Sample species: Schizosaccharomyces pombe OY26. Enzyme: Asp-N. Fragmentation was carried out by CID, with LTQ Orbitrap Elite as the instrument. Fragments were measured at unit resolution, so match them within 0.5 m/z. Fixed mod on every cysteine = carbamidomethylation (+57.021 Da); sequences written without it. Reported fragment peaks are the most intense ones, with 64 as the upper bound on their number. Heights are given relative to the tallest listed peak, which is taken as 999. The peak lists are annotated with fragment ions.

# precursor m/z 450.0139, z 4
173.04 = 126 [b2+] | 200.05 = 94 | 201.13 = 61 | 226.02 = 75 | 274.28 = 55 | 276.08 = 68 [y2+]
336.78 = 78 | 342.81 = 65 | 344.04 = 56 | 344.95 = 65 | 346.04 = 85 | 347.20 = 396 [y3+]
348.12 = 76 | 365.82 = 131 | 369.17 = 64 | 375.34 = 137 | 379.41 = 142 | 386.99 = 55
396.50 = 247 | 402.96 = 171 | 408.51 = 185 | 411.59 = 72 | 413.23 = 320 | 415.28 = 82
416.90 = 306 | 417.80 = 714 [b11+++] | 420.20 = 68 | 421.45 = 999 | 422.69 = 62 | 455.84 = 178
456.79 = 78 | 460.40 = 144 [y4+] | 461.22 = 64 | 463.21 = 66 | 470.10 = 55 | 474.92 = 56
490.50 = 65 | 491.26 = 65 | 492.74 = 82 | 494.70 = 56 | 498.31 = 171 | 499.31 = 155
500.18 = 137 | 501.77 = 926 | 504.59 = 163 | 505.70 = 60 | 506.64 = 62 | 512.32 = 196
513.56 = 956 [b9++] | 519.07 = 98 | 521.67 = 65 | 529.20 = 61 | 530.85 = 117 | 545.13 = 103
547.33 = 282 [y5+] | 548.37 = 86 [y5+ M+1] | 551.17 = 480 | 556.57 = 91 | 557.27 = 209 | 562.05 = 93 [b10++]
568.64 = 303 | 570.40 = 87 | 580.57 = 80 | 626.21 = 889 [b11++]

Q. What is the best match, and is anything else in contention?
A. DGKRTTRPIPKSIAKE, 99%

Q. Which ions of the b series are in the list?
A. b2, b9, b10 and b11.

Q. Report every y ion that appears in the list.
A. y2, y3, y4 and y5.

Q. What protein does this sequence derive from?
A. Cell wall biosynthesis/cell cycle regulator smi1 (smi1, O14362), residues 355 to 370.

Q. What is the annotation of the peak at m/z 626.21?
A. At m/z 626.21 the ion is b11++, which denotes the first 11 residues (DGKRTTRPIPK), charge 2+.